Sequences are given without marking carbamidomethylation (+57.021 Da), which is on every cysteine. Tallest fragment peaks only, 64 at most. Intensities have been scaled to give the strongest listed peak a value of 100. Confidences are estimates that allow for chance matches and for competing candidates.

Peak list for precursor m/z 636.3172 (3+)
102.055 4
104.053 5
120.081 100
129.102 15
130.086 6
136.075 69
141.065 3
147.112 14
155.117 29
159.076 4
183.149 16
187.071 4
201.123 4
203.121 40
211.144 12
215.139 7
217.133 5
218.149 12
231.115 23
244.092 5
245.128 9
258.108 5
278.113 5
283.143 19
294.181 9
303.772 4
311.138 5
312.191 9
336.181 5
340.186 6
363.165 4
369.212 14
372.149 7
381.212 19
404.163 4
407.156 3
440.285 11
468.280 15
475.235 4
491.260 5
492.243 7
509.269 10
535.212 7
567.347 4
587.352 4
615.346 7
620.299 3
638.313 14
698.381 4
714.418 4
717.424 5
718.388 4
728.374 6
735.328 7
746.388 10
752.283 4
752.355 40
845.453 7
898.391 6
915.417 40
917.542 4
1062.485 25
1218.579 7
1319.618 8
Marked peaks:
147.11: y1 +K
218.15: y2 +A
381.21: y3 +Y
509.27: y4 +Q
638.31: y5 +E
752.36: y6 +N
915.42: y7 +Y
1062.49: y8 +F
1218.58: y10 +GV
1319.62: y11 +T
231.12: b2 +VM
475.24: b4 +FP
746.39: b7 +LTG
845.45: b8 +V
129.10: y1-H2O
130.09: y1-NH3
201.12: y2-NH3
491.26: y4-H2O
492.24: y4-NH3
620.30: y5-H2O
735.33: y6-NH3
898.39: y7-NH3
728.37: b7-H2O
203.12: a2
718.39: a7
141.07: TG-H2O internal
159.08: TG internal
183.15: PL-CO internal
211.14: PL internal
215.14: LT internal
217.13: FP-CO internal
244.09: NE internal
245.13: FP internal
258.11: EQ internal
278.11: YN internal
283.14: FY-CO internal
294.18: PLT-H2O internal
311.14: FY internal
312.19: PLT internal
363.17: QYA internal
369.21: PLTG internal
372.15: NEQ internal
407.16: YNE internal
468.28: PLTGV internal
535.21: YNEQ internal
615.35: PLTGVF internal
102.06: Imm-E
104.05: Imm-M
120.08: Imm-F
136.08: Imm-Y
ID: VMFPLTGVFYNEQYAK (very strong)
Mods: none
Backbone bonds with an ion: 13 of 15
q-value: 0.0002
From protein: Uncharacterized protein LOC116294986 (LOC116294986, A0A6P8HTI4)
Residues: 107-122
Precursor neutral mass: 1905.930 Da
Order not shown by the fragments: V1-M2, F3-P4

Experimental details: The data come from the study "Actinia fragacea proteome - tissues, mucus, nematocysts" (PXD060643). The sample was prepared from Actinia fragacea. The sample: extract: SDT buffer protein extract, trypsin digest. Proteins were subjected to digestion with trypsin. Spectra were acquired on Q Exactive HF.